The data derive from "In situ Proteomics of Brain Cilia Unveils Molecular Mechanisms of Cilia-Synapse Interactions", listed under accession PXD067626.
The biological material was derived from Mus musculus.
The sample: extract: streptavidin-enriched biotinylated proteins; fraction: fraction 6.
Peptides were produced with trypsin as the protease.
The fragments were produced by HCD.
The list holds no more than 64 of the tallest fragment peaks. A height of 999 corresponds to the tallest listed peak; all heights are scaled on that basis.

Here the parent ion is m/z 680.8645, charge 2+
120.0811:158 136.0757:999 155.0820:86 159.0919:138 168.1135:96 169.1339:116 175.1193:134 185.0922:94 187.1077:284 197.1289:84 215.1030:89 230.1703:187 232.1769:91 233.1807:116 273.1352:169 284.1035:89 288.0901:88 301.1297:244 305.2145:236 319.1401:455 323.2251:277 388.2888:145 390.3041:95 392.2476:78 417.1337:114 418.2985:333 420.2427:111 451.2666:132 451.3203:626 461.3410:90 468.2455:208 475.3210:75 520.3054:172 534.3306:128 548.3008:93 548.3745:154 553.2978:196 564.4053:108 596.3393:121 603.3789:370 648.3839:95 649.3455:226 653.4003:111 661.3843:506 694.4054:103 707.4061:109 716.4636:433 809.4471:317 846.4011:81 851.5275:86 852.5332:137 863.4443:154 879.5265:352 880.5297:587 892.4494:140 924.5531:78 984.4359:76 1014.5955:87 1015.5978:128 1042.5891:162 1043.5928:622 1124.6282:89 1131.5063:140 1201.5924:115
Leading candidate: [+304.2071]-IGQLYYHY
Confidence in the match: 98%
Next best: none found
PTMs: a TMTpro tag on the N-terminus | Molecular formula: C60[13C]7H94N12[15N]2O16 | Calculated monoisotopic mass: 1359.7148 Da | Matched intensity: 31% | From protein: Protein SCAI (Scai, Q8C8N2) | Organism: Mus musculus | Precursor neutral mass: 1359.714 Da | Peptide ends: one end was not made by the enzyme | Stretches of unproven order: H7-Y8
Peaks accounted for: y2 (319.14), b1 (418.30), b2 (475.32), b3 (603.38), b4 (716.46), b5 (879.53), b6 (1042.59), y2-H2O (301.13), a1 (390.30), a5 (851.53), a6 (1014.60), immonium Y (136.08), whole tag (305.21)